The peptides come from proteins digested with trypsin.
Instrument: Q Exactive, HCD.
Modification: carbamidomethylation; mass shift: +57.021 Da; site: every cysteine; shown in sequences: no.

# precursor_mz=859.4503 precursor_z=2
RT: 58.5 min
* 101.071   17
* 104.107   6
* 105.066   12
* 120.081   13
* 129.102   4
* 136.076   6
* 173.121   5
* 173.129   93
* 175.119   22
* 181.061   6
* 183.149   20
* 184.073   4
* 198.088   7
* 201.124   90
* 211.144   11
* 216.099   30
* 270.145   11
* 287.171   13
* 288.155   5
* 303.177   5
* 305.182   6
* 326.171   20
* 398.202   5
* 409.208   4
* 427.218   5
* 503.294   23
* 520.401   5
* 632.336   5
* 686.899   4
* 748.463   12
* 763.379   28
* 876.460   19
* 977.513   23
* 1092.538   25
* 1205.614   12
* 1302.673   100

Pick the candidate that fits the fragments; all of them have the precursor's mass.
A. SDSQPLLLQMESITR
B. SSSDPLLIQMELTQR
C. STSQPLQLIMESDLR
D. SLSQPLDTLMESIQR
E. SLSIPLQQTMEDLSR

D, i.e. SLSQPLDTLMESIQR. How many b and y ions match? 2 for A, 2 for B, 1 for C, 12 for D and 3 for E.

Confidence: probable, 90%
Assigned peaks: y1 +R = 175.119, y2 +Q = 303.177, y4 +SI = 503.294, y5 +E = 632.336, y6 +M = 763.379, y7 +L = 876.460, y8 +T = 977.513, y9 +D = 1092.538, y10 +L = 1205.614, y11 +P = 1302.673, b2 +SL = 201.124, b3 +S = 288.155, b3-18 = 270.145, b4-18 = 398.202, a2 = 173.129, int PL-28 = 183.149, int SQ-18 = 198.088, int PL = 211.144, int SQ = 216.099, int PLD = 326.171, int PLDT = 427.218, immonium Q = 101.071